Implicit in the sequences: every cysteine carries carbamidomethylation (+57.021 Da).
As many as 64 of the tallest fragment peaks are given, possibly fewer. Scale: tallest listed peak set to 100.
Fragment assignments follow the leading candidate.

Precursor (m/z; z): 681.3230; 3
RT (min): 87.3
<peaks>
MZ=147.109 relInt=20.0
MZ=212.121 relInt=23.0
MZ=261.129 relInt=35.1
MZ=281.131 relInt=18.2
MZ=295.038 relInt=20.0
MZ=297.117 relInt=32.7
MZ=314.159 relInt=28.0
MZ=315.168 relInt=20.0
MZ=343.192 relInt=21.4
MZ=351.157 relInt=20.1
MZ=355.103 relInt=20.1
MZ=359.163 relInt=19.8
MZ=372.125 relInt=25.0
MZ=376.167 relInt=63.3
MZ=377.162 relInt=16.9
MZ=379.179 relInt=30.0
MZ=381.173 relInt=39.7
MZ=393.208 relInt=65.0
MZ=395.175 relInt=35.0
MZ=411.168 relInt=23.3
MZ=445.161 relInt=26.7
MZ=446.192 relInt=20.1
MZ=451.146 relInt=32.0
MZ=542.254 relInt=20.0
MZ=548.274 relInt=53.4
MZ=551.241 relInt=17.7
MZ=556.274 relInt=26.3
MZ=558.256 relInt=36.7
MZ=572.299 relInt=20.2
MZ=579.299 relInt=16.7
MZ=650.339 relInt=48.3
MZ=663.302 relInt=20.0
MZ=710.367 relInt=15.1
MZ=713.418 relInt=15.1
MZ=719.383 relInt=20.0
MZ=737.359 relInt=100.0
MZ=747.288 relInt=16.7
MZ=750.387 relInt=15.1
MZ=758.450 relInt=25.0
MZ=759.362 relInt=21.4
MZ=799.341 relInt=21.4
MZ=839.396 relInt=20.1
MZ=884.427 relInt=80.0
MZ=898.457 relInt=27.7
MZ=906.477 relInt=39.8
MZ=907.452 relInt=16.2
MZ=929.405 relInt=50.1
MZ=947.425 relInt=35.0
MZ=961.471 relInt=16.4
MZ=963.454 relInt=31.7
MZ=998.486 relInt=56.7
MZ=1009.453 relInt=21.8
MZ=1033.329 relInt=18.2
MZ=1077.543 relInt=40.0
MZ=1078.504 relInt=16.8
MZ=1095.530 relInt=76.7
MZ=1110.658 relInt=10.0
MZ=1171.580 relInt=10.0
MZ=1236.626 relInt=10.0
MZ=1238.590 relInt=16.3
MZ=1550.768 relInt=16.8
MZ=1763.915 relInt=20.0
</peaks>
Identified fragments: 737.359 [y7], 884.427 [y8], 1095.530 [y10], 998.486 [y9], 548.274 [y10 2+], 929.405 [b8-H2O], 650.339 [y6], 1077.543 [y10-H2O], 947.425 [b8], 1078.504 [y10-NH3], 579.299 [y5], 747.288 [b6]
Sequence: NEQPYDSIPNFSAADAFR (good)
PTMs: none
Formula: C90H128N24O31
Monoisotopic mass: 2040.9177 Da
Precursor mass error: +14.4 ppm
Intensity explained: 33%
Backbone bonds with an ion: 7 of 17
Observed mass: 2040.947 Da

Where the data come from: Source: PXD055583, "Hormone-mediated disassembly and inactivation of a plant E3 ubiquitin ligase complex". Sample organism: Arabidopsis thaliana. Samples loaded on concentrator gel, in-gel trypsin digestion (Bruker Proteineer); nanoLC on BEH C18 column, 150 min gradient; TripleTOF 5600, positive ESI, information-dependent acquisition. The digestion used trypsin. These spectra were measured on TripleTOF 5600.